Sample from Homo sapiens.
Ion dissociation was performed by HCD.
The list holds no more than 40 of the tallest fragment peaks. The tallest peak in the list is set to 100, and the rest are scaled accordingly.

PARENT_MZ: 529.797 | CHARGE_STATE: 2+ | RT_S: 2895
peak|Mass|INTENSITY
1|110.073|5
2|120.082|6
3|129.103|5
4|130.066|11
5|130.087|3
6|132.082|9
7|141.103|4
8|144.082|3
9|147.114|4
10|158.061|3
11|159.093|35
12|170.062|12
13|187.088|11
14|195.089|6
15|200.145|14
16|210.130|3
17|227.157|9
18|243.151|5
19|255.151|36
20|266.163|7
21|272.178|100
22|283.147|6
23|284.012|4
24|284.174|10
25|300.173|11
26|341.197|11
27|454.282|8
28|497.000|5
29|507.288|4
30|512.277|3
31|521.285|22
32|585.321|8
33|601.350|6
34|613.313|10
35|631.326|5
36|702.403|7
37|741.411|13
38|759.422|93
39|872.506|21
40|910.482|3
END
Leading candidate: WIGTFLGHK (firm)
Mods: none; Calculated monoisotopic mass: 1057.5709 Da; From protein: Serine-threonine kinase receptor-associated protein (STRAP, Q9Y3F4); Protein positions: 51-59; Protein's organism: Homo sapiens
Fragment ions:
immonium H 110.07
immonium F 120.08
y1-H2O 129.10
y1-NH3 130.09
y1 147.11
immonium W 159.09
internal-GH 195.09
y2-H2O 266.16
a2 272.18
y2 284.17
b2 300.17
y3 341.20
y4 454.28
precursor-NH3(2+) 521.29
y5 601.35
y6 702.40
y7-H2O 741.41
y7 759.42
y8 872.51